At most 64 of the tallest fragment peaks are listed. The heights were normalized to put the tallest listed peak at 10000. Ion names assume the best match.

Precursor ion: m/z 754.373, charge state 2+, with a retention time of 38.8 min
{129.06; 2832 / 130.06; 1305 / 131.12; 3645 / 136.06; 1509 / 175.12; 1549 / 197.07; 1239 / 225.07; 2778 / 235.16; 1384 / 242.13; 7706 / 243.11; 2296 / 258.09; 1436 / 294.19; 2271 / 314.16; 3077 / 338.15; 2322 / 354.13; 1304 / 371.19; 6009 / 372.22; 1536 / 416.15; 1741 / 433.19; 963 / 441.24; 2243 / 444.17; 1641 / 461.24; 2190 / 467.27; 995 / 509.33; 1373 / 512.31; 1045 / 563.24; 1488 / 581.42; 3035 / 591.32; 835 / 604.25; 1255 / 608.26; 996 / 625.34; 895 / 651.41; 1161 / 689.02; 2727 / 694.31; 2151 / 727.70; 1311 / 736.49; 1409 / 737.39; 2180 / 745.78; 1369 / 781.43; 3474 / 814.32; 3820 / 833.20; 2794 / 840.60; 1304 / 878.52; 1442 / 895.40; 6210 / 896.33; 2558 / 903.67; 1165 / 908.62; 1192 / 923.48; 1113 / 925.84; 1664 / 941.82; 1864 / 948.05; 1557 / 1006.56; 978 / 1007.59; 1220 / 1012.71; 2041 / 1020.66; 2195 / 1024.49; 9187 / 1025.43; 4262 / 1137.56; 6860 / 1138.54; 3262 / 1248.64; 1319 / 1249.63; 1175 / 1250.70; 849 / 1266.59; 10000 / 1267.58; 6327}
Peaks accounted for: 175.12 = y1 | 338.15 = y2 | 581.42 = y4 | 694.31 = y5 | 781.43 = y6 | 895.40 = y7 | 1024.49 = y8 | 1137.56 = y9 | 1266.59 = y10 | 242.13 = b2 | 371.19 = b3 | 814.32 = b7 | 563.24 = y4-H2O | 225.07 = b2-NH3 | 354.13 = b3-NH3 | 467.27 = b4-NH3 or y3 | 136.06 = immonium Y | 372.22 = b3 M+1 | 896.33 = y7 M+1 | 1025.43 = y8 M+1 | 1138.54 = y9 M+1 | 1267.58 = y10 M+1
Interpretation: LQEIENSINEYR (0.99)
PTMs: none
Calculated mass: 1506.7314 Da
Intensity explained: 56%
Bond coverage: 9 of 11
Protein: FERM domain-containing protein 4B (Frmd4b, Q920B0)
Protein positions: 545-556
Organism: Mus musculus
Stretches of unproven order: L1-Q2, N9-E10

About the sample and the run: Taxon: Mus musculus. Recorded for this sample: strain: TX1072 female embryonic stem cell line or derived clone; material: embryonic stem cell nuclear extract; extract: anti-FLAG immunoprecipitation, on-bead digest. Digestion of the proteins employed trypsin. Acquisition: HCD on Orbitrap Fusion. MS2 resolution: low (0.5 m/z tolerance).